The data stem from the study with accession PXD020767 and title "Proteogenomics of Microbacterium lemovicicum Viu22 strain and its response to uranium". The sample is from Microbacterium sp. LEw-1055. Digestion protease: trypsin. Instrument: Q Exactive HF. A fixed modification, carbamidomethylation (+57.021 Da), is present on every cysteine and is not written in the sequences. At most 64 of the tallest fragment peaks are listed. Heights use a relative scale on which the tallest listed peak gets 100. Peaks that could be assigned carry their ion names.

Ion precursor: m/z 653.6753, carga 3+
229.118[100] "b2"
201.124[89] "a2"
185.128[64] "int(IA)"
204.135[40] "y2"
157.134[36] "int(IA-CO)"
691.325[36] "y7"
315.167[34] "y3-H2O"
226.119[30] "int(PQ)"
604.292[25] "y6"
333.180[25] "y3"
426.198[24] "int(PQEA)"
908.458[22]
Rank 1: VEVPQEAFIAALSGDVEGK - 90%
Modifications: none
Error: +2.2 ppm
Explained intensity: 96%
Precursor neutral mass: 1958.004 Da
Order not fixed by the main ion series: V1-E2, V3-L12, G14-V16, G18-K19